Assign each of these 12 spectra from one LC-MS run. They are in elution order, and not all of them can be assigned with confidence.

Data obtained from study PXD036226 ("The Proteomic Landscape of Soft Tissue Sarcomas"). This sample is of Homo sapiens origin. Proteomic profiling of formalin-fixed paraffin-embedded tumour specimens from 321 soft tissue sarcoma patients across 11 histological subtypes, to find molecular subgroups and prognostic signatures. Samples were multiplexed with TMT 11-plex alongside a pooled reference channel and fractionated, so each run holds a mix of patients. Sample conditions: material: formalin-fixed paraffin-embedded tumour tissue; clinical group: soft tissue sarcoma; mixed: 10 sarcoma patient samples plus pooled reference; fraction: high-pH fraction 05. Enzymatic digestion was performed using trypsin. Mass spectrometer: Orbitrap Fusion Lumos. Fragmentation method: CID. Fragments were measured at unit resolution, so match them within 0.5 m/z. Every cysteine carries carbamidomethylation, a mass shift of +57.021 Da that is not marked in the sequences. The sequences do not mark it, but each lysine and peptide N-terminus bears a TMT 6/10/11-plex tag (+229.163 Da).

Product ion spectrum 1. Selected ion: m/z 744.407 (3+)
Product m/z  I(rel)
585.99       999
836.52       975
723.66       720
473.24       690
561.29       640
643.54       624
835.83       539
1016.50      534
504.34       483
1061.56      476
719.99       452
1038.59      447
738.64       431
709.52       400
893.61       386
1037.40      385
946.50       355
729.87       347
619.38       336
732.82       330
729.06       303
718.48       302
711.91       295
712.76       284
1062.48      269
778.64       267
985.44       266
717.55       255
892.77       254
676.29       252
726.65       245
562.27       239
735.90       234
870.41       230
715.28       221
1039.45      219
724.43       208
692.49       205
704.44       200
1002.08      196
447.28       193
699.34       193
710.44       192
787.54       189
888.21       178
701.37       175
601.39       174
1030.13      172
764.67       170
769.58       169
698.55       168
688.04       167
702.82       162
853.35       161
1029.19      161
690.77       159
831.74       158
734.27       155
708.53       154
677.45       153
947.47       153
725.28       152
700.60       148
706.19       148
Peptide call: SGNLTEDDKHN(deam)NAK
Assignment confidence: 90%
Next best: SGNLTEDDKHNN(deam)AK (prob. 5%)
Localization is not certain.
Peak annotations for the first candidate: y2 = 447.28, y3 = 561.29, y3 isotope = 562.27, y6++ = 585.99, b4 = 601.39, y7++ = 643.54, y4 = 676.29, p-H2O+++ = 738.64, b10++ = 778.64, b11++ = 835.83, b7 = 946.50, b7 isotope = 947.47, b8 = 1061.56, b8 isotope = 1062.48

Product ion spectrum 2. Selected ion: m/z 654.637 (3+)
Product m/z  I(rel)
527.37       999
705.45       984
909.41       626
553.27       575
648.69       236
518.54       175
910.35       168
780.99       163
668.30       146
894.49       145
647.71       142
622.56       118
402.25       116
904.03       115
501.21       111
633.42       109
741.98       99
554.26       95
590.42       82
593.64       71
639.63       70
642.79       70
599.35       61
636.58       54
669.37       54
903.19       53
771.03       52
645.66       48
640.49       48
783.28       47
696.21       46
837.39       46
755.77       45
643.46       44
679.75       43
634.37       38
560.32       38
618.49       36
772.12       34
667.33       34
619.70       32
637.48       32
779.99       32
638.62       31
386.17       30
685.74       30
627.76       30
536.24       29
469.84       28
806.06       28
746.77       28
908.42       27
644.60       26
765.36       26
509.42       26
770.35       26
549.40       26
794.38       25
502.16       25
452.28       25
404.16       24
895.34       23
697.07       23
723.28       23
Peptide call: GDFSSAN(deam)NRDN(deam)TYNR
Assignment confidence: 95%
Peak annotations: b2 = 402.25, y3 = 452.28, y8++ = 527.37, y4 = 553.27, y4 isotope = 554.26, b9++ = 590.42, b10++ = 647.71, p-H2O+++ = 648.69, y5 = 668.30, y5 isotope = 669.37, b11++ = 705.45, b5 = 723.28, y6-H2O = 765.36, y13++ = 780.99, y6 = 783.28, b6 = 794.38, b13++ = 837.39, b14++ = 894.49, b7 = 909.41, b7 isotope = 910.35

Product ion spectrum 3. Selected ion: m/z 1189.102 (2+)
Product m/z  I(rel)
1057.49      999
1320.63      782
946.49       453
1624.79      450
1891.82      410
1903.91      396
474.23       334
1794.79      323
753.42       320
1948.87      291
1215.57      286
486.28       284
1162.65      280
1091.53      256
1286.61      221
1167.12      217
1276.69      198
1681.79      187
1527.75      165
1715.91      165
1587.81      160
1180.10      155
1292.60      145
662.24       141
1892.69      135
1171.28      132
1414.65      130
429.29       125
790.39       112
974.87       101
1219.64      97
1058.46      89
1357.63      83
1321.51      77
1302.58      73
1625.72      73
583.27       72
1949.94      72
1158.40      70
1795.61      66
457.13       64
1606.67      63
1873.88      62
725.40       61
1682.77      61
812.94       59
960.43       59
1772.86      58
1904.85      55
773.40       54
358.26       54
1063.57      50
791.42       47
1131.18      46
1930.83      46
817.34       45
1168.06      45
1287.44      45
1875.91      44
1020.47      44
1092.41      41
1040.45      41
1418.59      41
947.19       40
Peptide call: GAAGPP(ox)GPP(ox)GAAGTPGLQGMP(ox)GER
Assignment confidence: 75%
Peak annotations: b2 = 358.26, b3 = 429.29, y4-NH3 = 457.13, y4 = 474.23, b4 = 486.28, b5 = 583.27, y6 = 662.24, a7 = 725.40, b7 = 753.42, y7-NH3 = 773.40, y7 = 790.39, y7 isotope = 791.42, y17++ = 812.94, y20++ = 946.49, y9 = 960.43, y21++ = 974.87, b10 = 1020.47, y10-NH3 = 1040.45, y10 = 1057.49, y10 isotope = 1058.46, a11 = 1063.57, b11 = 1091.53, b11 isotope = 1092.41, b12 = 1162.65, p-H2O++ = 1180.10, y12 = 1215.57, b13 = 1219.64, y13 = 1286.61, y13 isotope = 1287.44, a14 = 1292.60, b14-H2O = 1302.58, b14 = 1320.63, b14 isotope = 1321.51, y14 = 1357.63, y15 = 1414.65, y16 = 1527.75, b17 = 1587.81, y17-H2O = 1606.67, y17 = 1624.79, y17 isotope = 1625.72, y18 = 1681.79, y18 isotope = 1682.77, b18 = 1715.91, b19 = 1772.86, y19 = 1794.79, y19 isotope = 1795.61, y20-H2O = 1873.88, a20 = 1875.91, y20 = 1891.82, y20 isotope = 1892.69, b20 = 1903.91, b20 isotope = 1904.85, y21-H2O = 1930.83, y21 = 1948.87, y21 isotope = 1949.94

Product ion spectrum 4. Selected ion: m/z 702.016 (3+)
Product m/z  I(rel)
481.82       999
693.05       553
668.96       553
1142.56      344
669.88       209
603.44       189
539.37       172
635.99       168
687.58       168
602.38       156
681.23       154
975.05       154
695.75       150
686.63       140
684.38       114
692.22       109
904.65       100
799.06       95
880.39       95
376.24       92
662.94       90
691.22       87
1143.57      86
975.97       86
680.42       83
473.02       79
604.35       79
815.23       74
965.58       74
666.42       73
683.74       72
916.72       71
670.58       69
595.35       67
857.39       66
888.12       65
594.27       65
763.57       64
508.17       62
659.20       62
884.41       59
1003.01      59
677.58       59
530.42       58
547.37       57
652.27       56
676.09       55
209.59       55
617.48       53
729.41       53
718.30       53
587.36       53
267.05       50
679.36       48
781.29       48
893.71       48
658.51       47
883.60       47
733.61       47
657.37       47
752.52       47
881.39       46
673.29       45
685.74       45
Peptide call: YDSVSVFN(deam)GAVSDDSRR
Assignment confidence: 99%
Peak annotations: y9++ = 481.82, b2 = 508.17, y10++ = 539.37, b3 = 595.35, b10++ = 635.99, y6-NH3 = 718.30, b5 = 781.29, y15++ = 799.06, b6 = 880.39, b6 isotope = 881.39, b16++ = 965.58, b8 = 1142.56, b8 isotope = 1143.57

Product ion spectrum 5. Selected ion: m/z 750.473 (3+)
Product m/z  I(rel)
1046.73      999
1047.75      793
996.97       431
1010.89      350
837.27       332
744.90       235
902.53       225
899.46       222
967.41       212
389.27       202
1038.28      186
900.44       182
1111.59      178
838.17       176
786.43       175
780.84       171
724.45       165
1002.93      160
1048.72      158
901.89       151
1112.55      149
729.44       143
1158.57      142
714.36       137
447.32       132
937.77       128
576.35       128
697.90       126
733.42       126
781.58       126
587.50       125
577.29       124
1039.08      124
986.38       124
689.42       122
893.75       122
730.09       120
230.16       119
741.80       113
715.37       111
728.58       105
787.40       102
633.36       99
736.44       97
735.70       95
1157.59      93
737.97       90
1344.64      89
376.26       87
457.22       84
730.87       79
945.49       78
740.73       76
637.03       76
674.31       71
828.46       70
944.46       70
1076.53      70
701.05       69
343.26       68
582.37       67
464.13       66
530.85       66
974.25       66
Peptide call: no reliable match

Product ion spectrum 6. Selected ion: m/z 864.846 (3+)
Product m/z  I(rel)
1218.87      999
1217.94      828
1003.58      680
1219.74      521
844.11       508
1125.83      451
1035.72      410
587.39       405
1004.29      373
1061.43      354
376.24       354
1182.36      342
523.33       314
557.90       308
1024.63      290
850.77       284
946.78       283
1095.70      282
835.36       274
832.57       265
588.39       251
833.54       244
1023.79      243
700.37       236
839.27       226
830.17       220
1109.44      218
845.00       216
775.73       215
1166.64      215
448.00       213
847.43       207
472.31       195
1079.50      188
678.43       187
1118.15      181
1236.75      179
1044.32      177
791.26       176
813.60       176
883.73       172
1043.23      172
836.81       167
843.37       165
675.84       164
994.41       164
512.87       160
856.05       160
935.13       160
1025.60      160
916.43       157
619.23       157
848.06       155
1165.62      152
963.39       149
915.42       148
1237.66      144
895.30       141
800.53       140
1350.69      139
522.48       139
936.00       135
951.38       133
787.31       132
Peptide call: IEDLSQEAQLAAAE(me)KFK
Assignment confidence: 90%
Peak annotations: y1 = 376.24, b2 = 472.31, y2 = 523.33, b3 = 587.39, b4 = 700.37, b5 = 787.31, b14-H2O++ = 848.06, b6 = 915.42, y14++ = 1003.58, y4 = 1023.79, b15++ = 1035.72, y15++ = 1061.43, b16++ = 1109.44, y16++ = 1125.83, y6 = 1165.62, y7 = 1236.75, y7 isotope = 1237.66

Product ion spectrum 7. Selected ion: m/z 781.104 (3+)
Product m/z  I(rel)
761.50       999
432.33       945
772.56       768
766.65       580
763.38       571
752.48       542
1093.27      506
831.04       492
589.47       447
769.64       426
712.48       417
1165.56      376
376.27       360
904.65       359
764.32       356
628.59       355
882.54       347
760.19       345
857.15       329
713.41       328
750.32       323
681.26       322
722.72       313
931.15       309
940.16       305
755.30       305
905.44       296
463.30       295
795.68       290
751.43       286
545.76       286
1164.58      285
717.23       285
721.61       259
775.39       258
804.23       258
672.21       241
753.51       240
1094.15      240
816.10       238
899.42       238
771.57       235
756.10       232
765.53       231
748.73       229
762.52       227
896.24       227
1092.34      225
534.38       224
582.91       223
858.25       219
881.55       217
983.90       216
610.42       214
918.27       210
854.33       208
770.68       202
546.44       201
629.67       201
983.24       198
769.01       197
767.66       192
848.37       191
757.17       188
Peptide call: no reliable match

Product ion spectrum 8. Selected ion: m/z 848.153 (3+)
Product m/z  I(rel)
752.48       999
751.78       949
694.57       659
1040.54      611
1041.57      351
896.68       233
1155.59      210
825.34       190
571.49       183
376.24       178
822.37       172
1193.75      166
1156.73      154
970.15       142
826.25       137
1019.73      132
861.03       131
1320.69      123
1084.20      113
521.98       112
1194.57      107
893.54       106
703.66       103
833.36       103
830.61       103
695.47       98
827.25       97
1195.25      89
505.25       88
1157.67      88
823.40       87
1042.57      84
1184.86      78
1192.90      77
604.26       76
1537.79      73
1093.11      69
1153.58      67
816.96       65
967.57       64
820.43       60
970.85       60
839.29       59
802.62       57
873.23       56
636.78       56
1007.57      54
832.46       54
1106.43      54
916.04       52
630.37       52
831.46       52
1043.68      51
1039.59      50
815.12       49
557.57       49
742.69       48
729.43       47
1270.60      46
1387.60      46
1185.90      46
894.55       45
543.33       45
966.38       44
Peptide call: E(me)QLKAVMDDFAAFVEK
Assignment confidence: 85%
Peak annotations: y1 = 376.24, y2 = 505.25, b5++ = 521.98, b6++ = 571.49, y3 = 604.26, b7++ = 636.78, b8++ = 694.57, b9++ = 751.78, y5 = 822.37, y5 isotope = 823.40, b10++ = 825.34, b11++ = 861.03, y6 = 893.54, y6 isotope = 894.55, b12++ = 896.68, b13++ = 970.15, b14++ = 1019.73, y7 = 1040.54, y7 isotope = 1041.57, b15++ = 1084.20, y8 = 1155.59, y8 isotope = 1156.73, y9 = 1270.60

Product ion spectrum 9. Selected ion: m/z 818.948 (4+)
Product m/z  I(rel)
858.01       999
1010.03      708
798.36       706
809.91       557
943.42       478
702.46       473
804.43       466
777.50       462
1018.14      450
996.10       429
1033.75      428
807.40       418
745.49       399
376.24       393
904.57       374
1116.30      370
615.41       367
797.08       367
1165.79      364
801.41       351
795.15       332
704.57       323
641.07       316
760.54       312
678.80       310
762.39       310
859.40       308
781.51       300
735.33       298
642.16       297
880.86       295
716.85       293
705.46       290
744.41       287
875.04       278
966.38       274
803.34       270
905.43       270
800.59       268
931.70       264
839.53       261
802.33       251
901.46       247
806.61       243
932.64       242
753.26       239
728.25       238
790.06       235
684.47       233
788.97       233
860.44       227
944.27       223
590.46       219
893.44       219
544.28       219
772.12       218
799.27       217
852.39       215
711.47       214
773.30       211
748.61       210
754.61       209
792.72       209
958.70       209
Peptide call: AQNVTLEAILQNATSDNPVVQLSAVQAAR with a sodium ion in place of a proton (+21.982 Da); the site is not settled
Assignment confidence: 40%
Peak annotations: y5 = 544.28, y6 = 615.41, y7-H2O = 684.47, y7 = 702.46, y14++ = 745.49, y15++ = 788.97, y16++ or b6-NH3 = 839.53, y17++ = 875.04, y9 = 943.42, y9 isotope = 944.27, y19++ = 996.10, b17++ = 1018.14, b19++ = 1116.30, b20++ = 1165.79

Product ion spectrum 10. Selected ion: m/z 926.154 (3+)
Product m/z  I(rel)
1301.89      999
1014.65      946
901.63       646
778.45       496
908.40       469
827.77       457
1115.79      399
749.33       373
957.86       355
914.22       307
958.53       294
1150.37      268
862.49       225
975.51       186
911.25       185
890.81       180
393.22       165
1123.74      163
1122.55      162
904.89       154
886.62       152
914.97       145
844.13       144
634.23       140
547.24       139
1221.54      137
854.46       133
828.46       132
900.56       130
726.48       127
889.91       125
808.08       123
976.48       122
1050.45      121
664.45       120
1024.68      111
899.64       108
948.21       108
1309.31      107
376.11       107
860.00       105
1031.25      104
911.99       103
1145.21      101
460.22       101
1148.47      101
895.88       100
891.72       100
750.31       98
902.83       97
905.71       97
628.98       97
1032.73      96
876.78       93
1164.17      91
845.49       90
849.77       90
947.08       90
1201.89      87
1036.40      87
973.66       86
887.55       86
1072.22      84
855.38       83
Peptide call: YPPPAVESDAADIVFLIDSSEGVR
Assignment confidence: 90%
Peak annotations: b1 = 393.22, y4 = 460.22, y5 = 547.24, y6 = 634.23, y7 = 749.33, y7 isotope = 750.31, b13++ = 778.45, b14++ = 827.77, b6 = 854.46, b6 isotope = 855.38, y8 = 862.49, b15++ = 901.63, b16++ = 957.86, y9 = 975.51, y9 isotope = 976.48, b17++ = 1014.65, b18++ = 1072.22, b19++ = 1115.79, y10 = 1122.55, y11 = 1221.54, b23++ = 1301.89

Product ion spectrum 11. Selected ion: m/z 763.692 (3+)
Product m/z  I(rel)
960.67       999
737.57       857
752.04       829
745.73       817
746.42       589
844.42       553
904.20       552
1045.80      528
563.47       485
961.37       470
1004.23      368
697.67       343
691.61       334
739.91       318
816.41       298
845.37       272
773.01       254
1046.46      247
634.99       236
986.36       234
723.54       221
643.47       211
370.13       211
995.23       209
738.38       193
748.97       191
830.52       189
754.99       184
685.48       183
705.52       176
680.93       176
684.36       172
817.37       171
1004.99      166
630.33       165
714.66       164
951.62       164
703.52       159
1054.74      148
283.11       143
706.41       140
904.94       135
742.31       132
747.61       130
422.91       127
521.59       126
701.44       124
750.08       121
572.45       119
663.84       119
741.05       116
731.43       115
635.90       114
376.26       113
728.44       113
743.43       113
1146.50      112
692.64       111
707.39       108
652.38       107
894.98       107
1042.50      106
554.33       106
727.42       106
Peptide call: FGSYCPTTCGIADFLSTY
Assignment confidence: 90%
Peak annotations: y2 = 283.11, y3 = 370.13, y5 = 630.33, b9-H2O++ = 643.47, b9++ = 652.38, b10++ = 680.93, b4 = 684.36, y6-H2O = 727.42, b11++ = 737.57, b12++ = 773.01, y7 = 816.41, y7 isotope = 817.37, b13++ = 830.52, b5 = 844.42, b5 isotope = 845.37, b14++ = 904.20, b15-H2O++ = 951.62, b15++ = 960.67, y9 = 986.36, b16-H2O++ = 995.23, b16++ = 1004.23, b7 = 1042.50, b17-H2O++ = 1045.80, b17++ = 1054.74, y10 = 1146.50

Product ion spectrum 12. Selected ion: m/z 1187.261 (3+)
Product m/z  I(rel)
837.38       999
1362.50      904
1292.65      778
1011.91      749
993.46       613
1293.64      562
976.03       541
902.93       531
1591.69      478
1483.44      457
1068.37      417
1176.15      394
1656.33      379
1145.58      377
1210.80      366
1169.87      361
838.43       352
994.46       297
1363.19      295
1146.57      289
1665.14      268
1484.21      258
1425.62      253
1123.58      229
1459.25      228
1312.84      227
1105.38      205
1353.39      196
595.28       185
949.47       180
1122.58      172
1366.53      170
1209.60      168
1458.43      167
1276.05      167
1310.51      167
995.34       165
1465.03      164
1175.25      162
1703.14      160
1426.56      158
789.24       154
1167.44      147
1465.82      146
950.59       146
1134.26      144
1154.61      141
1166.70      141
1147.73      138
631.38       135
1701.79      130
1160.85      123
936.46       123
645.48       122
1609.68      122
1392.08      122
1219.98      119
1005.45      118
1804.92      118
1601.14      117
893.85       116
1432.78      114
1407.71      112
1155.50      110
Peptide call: YGPLECPVFPTELAFALDTSEGVNQDTFGR
Assignment confidence: 90%
Peak annotations: y5 = 595.28, y7 = 837.38, y7 isotope = 838.43, y8 = 936.46, b6 = 949.47, b15++ = 976.03, y9 = 993.46, y9 isotope = 994.46, b16++ = 1011.91, b17++ = 1068.37, y10 = 1122.58, b8 = 1145.58, b8 isotope = 1146.57, b19++ = 1176.15, y11 = 1209.60, b20-H2O++ = 1210.80, b9 = 1292.65, b9 isotope = 1293.64, y12 = 1310.51, b22++ = 1312.84, b23-H2O++ = 1353.39, b23++ = 1362.50, y13 = 1425.62, y13 isotope = 1426.56, b25++ = 1483.44, b27++ = 1591.69, y15 = 1609.68, b28++ = 1665.14